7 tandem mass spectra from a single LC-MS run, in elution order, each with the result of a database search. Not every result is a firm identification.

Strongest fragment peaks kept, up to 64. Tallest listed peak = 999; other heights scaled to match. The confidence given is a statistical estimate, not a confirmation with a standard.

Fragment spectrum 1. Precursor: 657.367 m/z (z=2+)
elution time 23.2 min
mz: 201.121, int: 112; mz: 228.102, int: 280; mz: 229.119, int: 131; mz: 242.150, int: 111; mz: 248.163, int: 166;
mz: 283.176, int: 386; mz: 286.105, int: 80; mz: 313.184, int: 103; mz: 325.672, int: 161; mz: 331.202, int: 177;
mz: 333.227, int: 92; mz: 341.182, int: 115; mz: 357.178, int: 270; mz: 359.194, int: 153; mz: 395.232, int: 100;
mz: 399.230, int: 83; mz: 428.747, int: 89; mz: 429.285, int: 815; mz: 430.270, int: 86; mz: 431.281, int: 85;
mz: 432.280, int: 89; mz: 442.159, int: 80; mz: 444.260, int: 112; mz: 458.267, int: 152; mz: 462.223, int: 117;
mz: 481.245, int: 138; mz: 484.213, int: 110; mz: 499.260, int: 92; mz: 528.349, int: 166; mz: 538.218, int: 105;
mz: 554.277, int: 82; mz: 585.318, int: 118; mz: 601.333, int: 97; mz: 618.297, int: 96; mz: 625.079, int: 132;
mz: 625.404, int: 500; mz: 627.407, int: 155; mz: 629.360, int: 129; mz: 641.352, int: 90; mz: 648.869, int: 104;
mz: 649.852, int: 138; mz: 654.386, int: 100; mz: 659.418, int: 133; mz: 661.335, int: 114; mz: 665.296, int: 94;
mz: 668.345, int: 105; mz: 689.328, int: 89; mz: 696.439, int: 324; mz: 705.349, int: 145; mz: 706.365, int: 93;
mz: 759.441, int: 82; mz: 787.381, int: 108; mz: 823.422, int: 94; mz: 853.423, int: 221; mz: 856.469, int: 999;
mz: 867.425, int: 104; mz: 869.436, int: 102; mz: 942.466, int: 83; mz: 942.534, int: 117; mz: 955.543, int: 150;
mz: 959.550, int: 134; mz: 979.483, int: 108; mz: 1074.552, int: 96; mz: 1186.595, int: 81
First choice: GTSLVC(cam)APVPK(cam)K (confidence 70%); alternatively GTSLVC(cam)APVPKK(cam) (confidence 5%); alternatively none of these (confidence 25%)
Peak identities under the best match: 228.102 b3-H2O+, 283.176 internal PK(cam), 341.182 b4-H2O+, 359.194 b4+, 428.747 y7++, 429.285 y3+, 430.270 a5+, 458.267 b5+, 528.349 y4+, 618.297 b6+, 625.404 y5+, 661.335 a7+, 689.328 b7+, 696.439 y6+, 856.469 y7+, 867.425 b9-H2O+, 955.543 y8+

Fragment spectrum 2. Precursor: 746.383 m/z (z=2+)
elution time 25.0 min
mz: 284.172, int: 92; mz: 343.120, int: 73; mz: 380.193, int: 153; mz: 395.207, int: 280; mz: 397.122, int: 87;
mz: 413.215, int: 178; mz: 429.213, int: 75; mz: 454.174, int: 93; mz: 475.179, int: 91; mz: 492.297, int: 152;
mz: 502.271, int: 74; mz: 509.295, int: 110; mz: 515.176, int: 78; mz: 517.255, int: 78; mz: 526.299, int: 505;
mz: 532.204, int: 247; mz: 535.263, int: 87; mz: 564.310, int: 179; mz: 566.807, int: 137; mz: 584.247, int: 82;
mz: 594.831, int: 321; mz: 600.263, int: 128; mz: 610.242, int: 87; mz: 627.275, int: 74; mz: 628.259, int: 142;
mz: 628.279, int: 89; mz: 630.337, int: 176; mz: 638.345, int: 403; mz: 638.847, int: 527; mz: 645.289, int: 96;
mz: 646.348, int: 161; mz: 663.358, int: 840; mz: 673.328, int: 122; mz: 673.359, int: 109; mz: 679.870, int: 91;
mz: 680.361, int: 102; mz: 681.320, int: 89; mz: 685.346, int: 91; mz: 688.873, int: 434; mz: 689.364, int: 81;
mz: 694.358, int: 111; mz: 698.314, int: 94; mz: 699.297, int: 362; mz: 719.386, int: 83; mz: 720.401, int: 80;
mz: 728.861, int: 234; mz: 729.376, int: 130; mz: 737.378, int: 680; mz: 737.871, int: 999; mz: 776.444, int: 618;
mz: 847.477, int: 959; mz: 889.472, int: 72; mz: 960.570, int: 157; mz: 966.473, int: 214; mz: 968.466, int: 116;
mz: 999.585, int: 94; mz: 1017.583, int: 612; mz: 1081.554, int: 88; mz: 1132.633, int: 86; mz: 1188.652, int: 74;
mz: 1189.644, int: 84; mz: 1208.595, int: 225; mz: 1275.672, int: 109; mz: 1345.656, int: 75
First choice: no peptide assigned

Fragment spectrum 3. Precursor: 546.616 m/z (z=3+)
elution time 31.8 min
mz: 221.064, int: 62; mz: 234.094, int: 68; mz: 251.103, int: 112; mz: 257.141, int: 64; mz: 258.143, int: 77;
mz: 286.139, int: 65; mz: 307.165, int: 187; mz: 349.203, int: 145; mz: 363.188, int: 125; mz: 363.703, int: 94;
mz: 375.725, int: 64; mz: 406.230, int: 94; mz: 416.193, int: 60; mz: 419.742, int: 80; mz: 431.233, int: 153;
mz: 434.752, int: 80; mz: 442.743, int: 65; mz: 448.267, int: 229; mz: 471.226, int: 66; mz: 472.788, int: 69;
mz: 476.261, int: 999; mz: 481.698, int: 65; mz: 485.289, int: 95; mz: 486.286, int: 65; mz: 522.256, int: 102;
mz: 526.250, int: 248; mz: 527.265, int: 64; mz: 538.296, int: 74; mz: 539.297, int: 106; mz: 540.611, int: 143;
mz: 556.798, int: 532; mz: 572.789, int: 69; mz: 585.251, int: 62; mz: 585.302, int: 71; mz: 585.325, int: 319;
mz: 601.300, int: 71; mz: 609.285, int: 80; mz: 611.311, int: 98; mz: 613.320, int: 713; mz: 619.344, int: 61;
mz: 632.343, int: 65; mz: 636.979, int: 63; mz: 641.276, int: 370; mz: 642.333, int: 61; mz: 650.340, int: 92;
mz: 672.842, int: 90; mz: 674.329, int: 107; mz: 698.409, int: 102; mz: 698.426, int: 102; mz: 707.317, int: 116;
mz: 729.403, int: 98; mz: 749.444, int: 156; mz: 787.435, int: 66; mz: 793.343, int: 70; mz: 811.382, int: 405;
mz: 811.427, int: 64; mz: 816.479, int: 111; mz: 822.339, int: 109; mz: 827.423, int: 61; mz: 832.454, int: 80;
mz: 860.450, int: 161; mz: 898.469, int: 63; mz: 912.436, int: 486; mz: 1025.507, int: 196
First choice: no reliable match

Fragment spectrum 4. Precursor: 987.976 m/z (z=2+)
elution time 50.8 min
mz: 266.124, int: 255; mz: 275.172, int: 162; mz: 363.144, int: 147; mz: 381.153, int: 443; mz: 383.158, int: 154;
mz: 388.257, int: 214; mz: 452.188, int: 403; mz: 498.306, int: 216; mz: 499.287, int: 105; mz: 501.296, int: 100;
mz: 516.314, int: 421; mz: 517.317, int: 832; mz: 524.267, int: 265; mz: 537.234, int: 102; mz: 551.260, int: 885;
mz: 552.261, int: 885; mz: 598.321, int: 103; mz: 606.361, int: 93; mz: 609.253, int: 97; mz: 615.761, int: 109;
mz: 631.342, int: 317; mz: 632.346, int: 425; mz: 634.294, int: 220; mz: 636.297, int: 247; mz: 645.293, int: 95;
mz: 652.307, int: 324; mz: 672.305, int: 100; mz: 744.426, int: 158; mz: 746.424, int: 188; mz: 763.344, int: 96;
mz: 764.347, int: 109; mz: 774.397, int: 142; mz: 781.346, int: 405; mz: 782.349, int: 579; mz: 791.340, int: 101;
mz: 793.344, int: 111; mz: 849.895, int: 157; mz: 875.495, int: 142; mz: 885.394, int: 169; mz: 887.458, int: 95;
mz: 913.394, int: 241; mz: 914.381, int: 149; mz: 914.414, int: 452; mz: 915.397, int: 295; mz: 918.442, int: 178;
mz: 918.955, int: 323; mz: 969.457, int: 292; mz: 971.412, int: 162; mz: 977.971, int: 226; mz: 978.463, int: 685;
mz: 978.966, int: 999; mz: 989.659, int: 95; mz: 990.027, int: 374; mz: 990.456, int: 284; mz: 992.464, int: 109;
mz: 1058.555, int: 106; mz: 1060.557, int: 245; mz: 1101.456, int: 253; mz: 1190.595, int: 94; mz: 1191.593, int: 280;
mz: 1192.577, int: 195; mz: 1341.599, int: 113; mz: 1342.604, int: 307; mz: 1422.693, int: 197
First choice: HQDAVSEM(ox)GEQIDQLQK isolated at M+3 (confidence 90%)
PTMs: oxidation on M8
Matched intensity: 36%
Peak identities: 266.124 b2+, 275.172 y2+, 363.144 b3-H2O+, 381.153 b3+, 388.257 y3+, 452.188 b4+, 498.306 y4-H2O+, 499.287 y4-NH3+, 516.314 y4+, 517.317 y4+ 13C, 551.260 b5+, 552.261 b5+ 13C, 631.342 y5+, 632.346 y5+ 13C, 744.426 y6+, 914.381 b8+, 1058.555 y9+

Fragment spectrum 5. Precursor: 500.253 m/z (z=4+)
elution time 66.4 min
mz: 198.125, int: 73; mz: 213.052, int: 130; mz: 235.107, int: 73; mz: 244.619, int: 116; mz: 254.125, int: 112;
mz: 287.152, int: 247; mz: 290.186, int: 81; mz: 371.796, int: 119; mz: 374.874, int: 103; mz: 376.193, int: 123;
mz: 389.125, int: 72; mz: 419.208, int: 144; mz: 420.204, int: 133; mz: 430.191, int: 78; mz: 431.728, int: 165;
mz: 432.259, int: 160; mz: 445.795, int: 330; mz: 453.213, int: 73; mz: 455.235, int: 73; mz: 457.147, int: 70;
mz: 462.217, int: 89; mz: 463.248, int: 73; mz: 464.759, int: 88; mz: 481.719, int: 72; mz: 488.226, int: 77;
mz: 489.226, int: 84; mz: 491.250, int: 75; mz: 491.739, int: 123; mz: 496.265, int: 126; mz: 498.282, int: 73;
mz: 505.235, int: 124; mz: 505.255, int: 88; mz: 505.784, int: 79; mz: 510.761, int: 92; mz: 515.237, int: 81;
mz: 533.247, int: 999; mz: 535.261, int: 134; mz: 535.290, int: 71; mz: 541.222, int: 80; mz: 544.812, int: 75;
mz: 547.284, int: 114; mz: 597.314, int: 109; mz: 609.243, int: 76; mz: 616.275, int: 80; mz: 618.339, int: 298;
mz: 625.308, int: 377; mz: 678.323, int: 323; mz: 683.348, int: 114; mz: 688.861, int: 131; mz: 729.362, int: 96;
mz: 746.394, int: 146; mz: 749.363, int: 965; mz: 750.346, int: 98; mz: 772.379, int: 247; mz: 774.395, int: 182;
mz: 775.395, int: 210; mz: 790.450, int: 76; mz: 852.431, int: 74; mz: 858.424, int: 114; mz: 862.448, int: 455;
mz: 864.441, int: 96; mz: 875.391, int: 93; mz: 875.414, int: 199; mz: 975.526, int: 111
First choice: FRDNINDFILAMDKER isolated at M+1 (confidence 95%)
PTMs: none
Matched intensity: 41%
Peak identities: 287.152 b2-NH3+, 374.874 y9+++, 419.208 b3+, 431.728 y7++, 432.259 y3+, 505.255 a4+, 515.237 b4-H2O+, 533.247 b4+, 547.284 y4+, 678.323 y5+, 749.363 y6+, 862.448 y7+, 875.391 b7+, 975.526 y8+

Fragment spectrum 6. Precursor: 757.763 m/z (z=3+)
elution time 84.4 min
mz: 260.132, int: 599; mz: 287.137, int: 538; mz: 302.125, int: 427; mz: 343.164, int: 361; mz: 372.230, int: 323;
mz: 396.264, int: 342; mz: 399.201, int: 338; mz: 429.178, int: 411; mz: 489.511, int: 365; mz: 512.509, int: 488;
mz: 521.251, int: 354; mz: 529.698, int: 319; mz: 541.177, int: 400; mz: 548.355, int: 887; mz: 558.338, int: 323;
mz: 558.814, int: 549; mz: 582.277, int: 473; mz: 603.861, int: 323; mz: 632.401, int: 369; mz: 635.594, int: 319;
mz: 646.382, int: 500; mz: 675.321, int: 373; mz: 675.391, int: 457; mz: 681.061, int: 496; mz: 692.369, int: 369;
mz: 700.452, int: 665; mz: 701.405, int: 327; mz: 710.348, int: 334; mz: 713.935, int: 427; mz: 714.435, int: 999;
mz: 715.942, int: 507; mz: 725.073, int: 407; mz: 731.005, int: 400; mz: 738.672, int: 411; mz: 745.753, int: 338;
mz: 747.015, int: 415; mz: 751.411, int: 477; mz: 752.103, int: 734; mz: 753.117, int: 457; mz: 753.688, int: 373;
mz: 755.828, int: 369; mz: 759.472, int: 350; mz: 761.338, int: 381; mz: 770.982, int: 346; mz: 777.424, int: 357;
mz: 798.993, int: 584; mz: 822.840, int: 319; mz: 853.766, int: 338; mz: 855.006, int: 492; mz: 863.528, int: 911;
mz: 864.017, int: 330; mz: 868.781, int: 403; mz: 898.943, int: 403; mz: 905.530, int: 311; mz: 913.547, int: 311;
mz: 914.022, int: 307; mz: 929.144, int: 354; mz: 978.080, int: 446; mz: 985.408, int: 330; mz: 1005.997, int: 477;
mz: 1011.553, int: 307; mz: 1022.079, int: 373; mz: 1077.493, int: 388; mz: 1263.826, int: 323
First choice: VMSQTQGLYPAPLK(cam)ILDVIK (confidence 20%); alternatively VMSQTQGLYPAPLK(cam)ILDVLK (confidence 20%); alternatively none of these (confidence 60%)
Peak identities under the best match: 429.178 b4-NH3+, 548.355 y9++, 632.401 y11++, 675.321 b6+, 681.061 y18+++, 700.452 y6+, 713.935 y12++, 752.103 precursor-NH3+++, 777.424 b14-H2O++, 798.993 y14++, 913.547 y16++, 1263.826 y11+

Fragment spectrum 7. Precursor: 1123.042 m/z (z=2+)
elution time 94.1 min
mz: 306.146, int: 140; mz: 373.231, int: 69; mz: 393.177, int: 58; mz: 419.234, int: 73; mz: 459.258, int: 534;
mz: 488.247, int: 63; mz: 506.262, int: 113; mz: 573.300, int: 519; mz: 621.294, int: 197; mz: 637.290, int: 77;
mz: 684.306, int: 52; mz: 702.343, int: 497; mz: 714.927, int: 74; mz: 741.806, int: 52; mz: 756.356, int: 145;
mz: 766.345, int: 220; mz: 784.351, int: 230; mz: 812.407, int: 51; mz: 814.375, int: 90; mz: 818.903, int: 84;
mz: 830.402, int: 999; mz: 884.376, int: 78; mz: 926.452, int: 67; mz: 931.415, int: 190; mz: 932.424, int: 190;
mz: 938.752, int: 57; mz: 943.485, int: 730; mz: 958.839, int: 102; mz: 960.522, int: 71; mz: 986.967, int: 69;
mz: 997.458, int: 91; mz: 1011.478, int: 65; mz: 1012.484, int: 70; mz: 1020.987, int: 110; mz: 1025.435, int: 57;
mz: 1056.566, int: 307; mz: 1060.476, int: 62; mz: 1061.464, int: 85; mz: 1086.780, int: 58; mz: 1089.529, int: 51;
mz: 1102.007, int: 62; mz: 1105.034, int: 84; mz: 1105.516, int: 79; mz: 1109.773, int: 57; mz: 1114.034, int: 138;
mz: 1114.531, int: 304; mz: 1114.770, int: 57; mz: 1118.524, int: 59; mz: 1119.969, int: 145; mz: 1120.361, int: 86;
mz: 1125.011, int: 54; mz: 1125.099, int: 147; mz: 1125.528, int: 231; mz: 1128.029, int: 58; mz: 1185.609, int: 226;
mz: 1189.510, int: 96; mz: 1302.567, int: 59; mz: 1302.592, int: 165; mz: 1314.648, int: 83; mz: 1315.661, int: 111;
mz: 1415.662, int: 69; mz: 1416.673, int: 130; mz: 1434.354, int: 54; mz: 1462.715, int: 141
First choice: FGTLSDYFEELLRNTPQSQ (confidence 98%)
PTMs: none
Matched intensity: 54%
Specificity: one end was not made by the enzyme
Peak identities: 306.146 b3+, 419.234 b4+, 488.247 b5-H2O+, 506.262 b5+, 621.294 b6+, 756.356 a7+, 766.345 b7-H2O+, 784.351 b7+, 812.407 y7-H2O+, 830.402 y7+, 926.452 y8-NH3+, 931.415 b8+, 932.424 b8+ 13C, 943.485 y8+, 1012.484 y17-NH3++, 1020.987 y17++, 1056.566 y9+, 1060.476 b9+, 1114.034 precursor-H2O++, 1114.531 precursor-NH3++, 1185.609 y10+, 1189.510 b10+, 1302.592 b11+, 1314.648 y11+, 1315.661 y11+ 13C, 1415.662 b12+

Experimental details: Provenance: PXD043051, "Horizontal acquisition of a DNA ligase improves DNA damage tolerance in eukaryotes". The sample is from Adineta vaga. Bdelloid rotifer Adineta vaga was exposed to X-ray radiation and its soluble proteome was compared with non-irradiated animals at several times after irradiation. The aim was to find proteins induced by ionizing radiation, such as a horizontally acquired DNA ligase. Soluble protein extraction by Dounce lysis, dialysis, FASP tryptic digestion, nanoUHPLC (C18 25 cm) on timsTOF Pro (Bruker) nanoLC-MS/MS. Sample details: material: whole animal soluble protein extract. Protein digestion was performed with trypsin. What were the spectra measured on? timsTOF Pro.